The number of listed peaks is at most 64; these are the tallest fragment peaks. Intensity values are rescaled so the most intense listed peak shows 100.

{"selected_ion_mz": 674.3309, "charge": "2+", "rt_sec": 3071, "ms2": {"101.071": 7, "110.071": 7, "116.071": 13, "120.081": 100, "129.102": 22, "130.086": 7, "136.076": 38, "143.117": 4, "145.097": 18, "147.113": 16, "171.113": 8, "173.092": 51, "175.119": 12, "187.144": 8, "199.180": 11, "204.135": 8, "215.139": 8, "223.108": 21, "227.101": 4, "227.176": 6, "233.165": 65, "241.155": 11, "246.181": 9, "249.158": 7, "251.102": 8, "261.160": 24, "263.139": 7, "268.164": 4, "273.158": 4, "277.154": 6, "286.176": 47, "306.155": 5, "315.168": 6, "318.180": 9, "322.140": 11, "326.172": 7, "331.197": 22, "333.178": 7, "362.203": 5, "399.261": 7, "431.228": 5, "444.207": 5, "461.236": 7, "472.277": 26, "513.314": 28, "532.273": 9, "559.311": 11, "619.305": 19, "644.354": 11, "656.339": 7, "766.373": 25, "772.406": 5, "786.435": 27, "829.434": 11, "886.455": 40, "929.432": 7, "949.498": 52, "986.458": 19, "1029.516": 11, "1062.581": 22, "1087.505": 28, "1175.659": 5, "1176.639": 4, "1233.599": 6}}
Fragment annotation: {"101.07": "imm. Q", "120.08": "imm. F", "129.10": "y1-H2O", "130.09": "y1-NH3", "136.08": "imm. Y", "147.11": "y1", "204.14": "y2", "233.17": "a2", "261.16": "b2", "315.17": "y3-H2O", "322.14": "int. TGY", "333.18": "y3", "362.20": "b3", "444.21": "y4-NH3", "461.24": "y4", "532.27": "y5", "619.31": "y6", "766.37": "y7", "929.43": "y8", "986.46": "y9", "1087.51": "y10"}
Proposed peptide: FLTGYFSAQEGK (high)
Modified residues: none | Calculated monoisotopic mass: 1346.6507 Da | Error: -2.5 ppm | Intensity explained: 42% | Bonds covered: 10 of 11 | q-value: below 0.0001 | Precursor neutral mass: 1346.647 Da
Probable co-eluting peptide: TALLYLNSPEVK (2+), giving b2 173.09, y2 246.18, b3 286.18, b4 399.26, y4 472.28, y5 559.31, y7 786.44, y8 949.50, y9 1062.58

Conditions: Material from Maribacter sp. MAR_2009_72 was analysed. Recorded for this sample: strain: MAR_2009_72 (DSM 29384); material: cells; medium: HaHa_100V with 0.3 g/L casamino acids; treatment: galactose; dose: 2 g/L; time: harvest at OD600 0.25. The digesting enzyme was trypsin. Note that the data were acquired on Q Exactive HF with HCD fragmentation.